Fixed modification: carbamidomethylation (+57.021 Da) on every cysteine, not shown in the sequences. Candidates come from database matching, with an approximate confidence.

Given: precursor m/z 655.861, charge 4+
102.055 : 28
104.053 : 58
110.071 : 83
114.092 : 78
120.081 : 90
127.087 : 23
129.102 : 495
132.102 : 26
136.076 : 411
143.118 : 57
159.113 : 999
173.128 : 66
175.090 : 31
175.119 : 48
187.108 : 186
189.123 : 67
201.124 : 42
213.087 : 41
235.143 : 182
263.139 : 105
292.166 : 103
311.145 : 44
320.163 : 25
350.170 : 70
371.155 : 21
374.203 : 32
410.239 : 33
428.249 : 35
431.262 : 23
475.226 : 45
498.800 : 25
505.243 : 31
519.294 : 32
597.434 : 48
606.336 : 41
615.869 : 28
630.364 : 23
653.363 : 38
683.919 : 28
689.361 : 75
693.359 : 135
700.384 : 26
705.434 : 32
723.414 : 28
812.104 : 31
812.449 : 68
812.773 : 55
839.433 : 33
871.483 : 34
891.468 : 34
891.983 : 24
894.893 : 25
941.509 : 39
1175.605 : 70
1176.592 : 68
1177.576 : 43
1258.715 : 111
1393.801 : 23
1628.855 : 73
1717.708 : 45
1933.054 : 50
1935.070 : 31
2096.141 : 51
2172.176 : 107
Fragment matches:
  132.102 y1+
  189.123 y2+
  320.163 y3+
  519.294 y5+
  693.359 y7+
  1176.592 y12+
  2172.176 y20+
  812.104 y22+++
  187.108 b2+
  350.170 b3+
  114.092 y1-H2O+
  159.113 a2+
  173.128 int(IS-CO)
  201.124 int(IS)
  213.087 int(PD)
  235.143 int(VY-CO)
  263.139 int(VY)
  292.166 int(YK)
  371.155 int(PDTG)
  374.203 int(SSKA)
  104.053 Imm-M
  110.071 Imm-H
  136.076 Imm-Y
Best candidate: SVYVYKVLKQVHPDTGISSKAMGI, 0.90
Modified residues: none
Molecular formula: C119H194N30O34S
Calculated mass: 2619.4094 Da
Matched intensity: 58%
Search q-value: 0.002
Observed mass: 2619.415 Da
Order not fixed by the main ion series: S1-V2, Y5-H12, P13-I17, K20-A21

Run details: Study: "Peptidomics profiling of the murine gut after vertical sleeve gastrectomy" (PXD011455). organism=Mus musculus. Experimental condition: extract: 80% acetonitrile supernatant, HLB solid phase extraction, reduced and alkylated peptides. The peptides were measured without protease digestion. These spectra were measured on Q Exactive.